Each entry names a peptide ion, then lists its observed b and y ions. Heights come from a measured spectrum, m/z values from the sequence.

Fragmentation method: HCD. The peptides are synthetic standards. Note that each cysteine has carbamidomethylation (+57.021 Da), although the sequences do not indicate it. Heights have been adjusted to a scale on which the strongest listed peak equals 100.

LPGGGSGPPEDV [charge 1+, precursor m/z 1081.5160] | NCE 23
469.2405	23	b6
526.2620	16	b7
556.2613	100	y5
613.2828	44	y6
623.3148	17	b8
757.3363	13	y8
849.4101	36	b10
871.3792	62	y10
964.4371	89	b11
968.4319	60	y11

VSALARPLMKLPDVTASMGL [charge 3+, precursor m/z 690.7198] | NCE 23
132.1019	35	y1
187.1077	12	b2
189.1234	100	y2
258.1448	4	b3
320.1638	23	y3
371.2289	4	b4
407.1959	10	y4
442.2660	4	b5
470.2758	1	b9(2+)
478.2330	3	y5
534.3234	1	b10(2+)
579.2807	3	y6
590.8654	7	b11(2+)
598.3671	21	b6
639.3917	1	b12(2+)
678.3491	1	y7
695.4199	1	b7
696.9052	4	b13(2+)
736.8962	1	y14(2+)
746.4395	10	b14(2+)
796.9633	14	b15(2+)
808.5040	8	b8
814.9468	4	y15(2+)
832.4818	29	b16(2+)
850.4653	9	y16(2+)
875.9979	68	b17(2+)
890.4288	4	y9
907.0073	9	y17(2+)
939.5444	16	b9
941.5181	57	b18(2+)
942.5259	55	y18(2+)
970.0288	52	b19(2+)
986.0419	17	y19(2+)
1003.5129	2	y10
1067.6394	1	b10
1180.7235	3	b11

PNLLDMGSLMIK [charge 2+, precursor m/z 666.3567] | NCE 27
147.1128	27	y1
212.1030	90	b2
260.1969	12	y2
325.1870	81	b3
438.2711	20	b4
553.2980	28	b5
648.3749	50	y6
779.4154	37	y7
894.4423	100	y8
1007.5264	67	y9
1120.6105	60	y10
1234.6534	26	y11

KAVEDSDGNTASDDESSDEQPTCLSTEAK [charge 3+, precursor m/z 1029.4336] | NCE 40
147.1128	18	y1
200.1394	10	b2
218.1499	53	y2
299.2078	16	b3
347.1925	15	y3
428.2504	14	b4
448.2402	31	y4
503.7473	13	y9(2+)
509.2278	6	b10(2+)
535.2722	72	y5
543.2773	21	b5
630.3093	11	b6
648.3563	34	y6
745.3363	32	b7
802.3577	11	b8
808.3869	31	y7
909.4346	22	y8
916.4007	23	b9
1006.4874	100	y9
1017.4484	14	b10
1088.4855	16	b11
1378.6155	7	y12
1405.5714	4	b14
1534.6140	5	b15

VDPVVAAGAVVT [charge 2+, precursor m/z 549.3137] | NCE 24
120.0655	66	y1
215.1026	25	b2
219.1339	71	y2
312.1554	13	b3
318.2024	6	y3
411.2238	30	b4
446.2609	7	y5
510.2922	39	b5
517.2980	19	y6
581.3293	31	b6
588.3351	30	y7
652.3665	30	b7
687.4036	8	y8
709.3879	12	b8
780.4250	100	b9
879.4935	76	b10
883.5247	5	y10
978.5618	21	b11

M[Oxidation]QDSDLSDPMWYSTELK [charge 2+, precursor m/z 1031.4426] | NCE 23
147.1128	11	y1
276.1013	43	b2
389.2395	19	y3
577.3192	76	y5
593.1872	48	b5
706.2712	25	b6
740.3825	72	y6
908.3302	98	b8
926.4618	64	y7
1154.5551	100	y9
1269.5820	44	y10
1322.5028	25	b11
1356.6140	92	y11
1469.6981	19	y12
1485.5660	17	b12

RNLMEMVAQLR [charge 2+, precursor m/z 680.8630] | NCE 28
175.1190	100	y1
473.2359	8	b8(2+)
644.3185	44	b5
717.4076	38	y6
874.4274	32	b7
945.4645	11	b8
977.4907	11	y8
1073.5231	38	b9
1186.6071	33	b10
1204.6177	34	y10

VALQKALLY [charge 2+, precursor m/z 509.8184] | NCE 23
171.1128	57	b2
182.0812	100	y1
284.1969	16	b3
295.1652	38	y2
362.7394	7	b7(2+)
368.2236	1	y6(2+)
408.2493	2	y3
412.2554	13	b4
419.2815	20	b8(2+)
424.7657	79	y7(2+)
460.2842	7	y8(2+)
479.2864	2	y4
540.3504	4	b5
607.3813	23	y5
611.3875	10	b6
724.4716	68	b7
735.4399	45	y6
837.5557	98	b8
848.5240	77	y7
919.5612	31	y8

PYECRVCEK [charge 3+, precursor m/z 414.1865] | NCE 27
147.1128	8	y1
261.1234	6	b2
268.1309	1	y4(2+)
276.1554	2	y2
353.6525	2	b5(2+)
390.1660	2	b3
403.1867	1	b6(2+)
426.1967	13	y6(2+)
436.1860	3	y3
483.2020	3	b7(2+)
490.7180	28	y7(2+)
535.2545	2	y4
547.7233	3	b8(2+)
572.2497	100	y8(2+)
691.3556	1	y5
706.2977	1	b5
851.3862	4	y6
980.4288	2	y7

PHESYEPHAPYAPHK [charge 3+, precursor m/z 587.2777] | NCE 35
147.1128	30	y1
191.1159	7	y3(2+)
235.1190	100	b2
284.1717	8	y2
356.6925	8	y6(2+)
364.1616	25	b3
381.2245	42	y3
452.2616	12	y4
460.7405	5	y8(2+)
489.2092	32	b8(2+)
509.2669	28	y9(2+)
524.7278	15	b9(2+)
614.2569	9	b5
655.3198	7	y11(2+)
690.3044	17	b12(2+)
698.8359	10	y12(2+)
712.3777	62	y6
743.2995	39	b6
763.3572	16	y13(2+)
783.4148	33	y7
807.3602	8	b14(2+)
831.8866	8	y14(2+)
840.3522	16	b7
1017.5265	9	y9